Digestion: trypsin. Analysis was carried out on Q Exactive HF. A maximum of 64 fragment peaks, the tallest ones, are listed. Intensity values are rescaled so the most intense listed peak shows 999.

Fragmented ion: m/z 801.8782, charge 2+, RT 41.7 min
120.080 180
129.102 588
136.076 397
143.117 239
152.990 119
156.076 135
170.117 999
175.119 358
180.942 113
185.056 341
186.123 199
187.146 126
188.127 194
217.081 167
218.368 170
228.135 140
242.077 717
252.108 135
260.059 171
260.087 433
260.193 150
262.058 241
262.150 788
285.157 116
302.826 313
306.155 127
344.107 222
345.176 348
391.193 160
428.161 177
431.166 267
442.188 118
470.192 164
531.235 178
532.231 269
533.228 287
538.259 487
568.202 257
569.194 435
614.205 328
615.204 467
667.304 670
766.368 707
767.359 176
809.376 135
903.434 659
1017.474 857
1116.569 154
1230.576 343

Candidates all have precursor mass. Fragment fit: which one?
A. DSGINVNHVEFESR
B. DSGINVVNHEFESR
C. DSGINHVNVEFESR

Final answer: A, DSGINVNHVEFESR.

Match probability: 99%
Peak assignments: Imm-F = 120.080, y1 = 175.119, b2-H2O = 185.056, internal-ES = 217.081, internal-IN = 228.135, b3-H2O = 242.077, internal-NH = 252.108, b3 = 260.087, y2 = 262.150, internal-GIN = 285.157, y3 = 391.193, b5-NH3 = 470.192, y4 = 538.259, y5 = 667.304, y6 = 766.368, y7 = 903.434, y8 = 1017.474, y10 = 1230.576